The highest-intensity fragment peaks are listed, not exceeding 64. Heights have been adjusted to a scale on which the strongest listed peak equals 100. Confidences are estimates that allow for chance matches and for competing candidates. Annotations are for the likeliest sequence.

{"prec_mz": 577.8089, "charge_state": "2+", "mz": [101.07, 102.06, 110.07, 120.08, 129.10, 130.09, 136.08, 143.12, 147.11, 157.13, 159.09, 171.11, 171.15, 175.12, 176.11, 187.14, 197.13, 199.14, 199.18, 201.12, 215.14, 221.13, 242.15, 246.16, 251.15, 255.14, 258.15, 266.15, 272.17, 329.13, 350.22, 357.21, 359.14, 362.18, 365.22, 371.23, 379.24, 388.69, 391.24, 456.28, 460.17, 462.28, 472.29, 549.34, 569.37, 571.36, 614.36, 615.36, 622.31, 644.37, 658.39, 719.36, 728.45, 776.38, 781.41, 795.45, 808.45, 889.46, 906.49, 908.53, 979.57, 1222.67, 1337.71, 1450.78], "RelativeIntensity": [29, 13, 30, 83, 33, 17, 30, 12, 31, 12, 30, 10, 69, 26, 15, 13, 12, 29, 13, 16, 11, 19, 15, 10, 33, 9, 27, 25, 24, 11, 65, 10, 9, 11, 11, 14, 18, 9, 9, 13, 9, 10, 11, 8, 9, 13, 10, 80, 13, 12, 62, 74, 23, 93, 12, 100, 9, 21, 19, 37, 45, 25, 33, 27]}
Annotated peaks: 147.11 is y1, 365.22 is y3, 549.34 is y5, 906.49 is y8, 719.36 is b6, 129.10 is y1-H2O, 130.09 is y1-NH3, 889.46 is y8-NH3, 221.13 is a2, 102.06 is imm(E), 120.08 is imm(F)
Suggested sequence: FTDEILAAFK - 99%
PTMs: none
Bond coverage: 5 of 9
From protein: Kinesin-like protein, putative (Tb11.01.2530, Q383K3)
Location: 137-146
Taxon: Trypanosoma brucei
Observed mass: 1153.603 Da
Order not fixed by the main ion series: F1-T2, D3-I5, A8-F9

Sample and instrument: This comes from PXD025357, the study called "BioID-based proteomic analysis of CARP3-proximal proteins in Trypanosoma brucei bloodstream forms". The sample was sourced from Trypanosoma brucei. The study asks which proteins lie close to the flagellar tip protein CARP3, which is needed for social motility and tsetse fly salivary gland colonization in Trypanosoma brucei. Experimental condition: material: cells; time: bloodstream form. Digestion: trypsin. The experiment used Q Exactive as its mass spectrometer. Processing: isotope clusters collapsed and converted to charge 1; other peaks left as measured.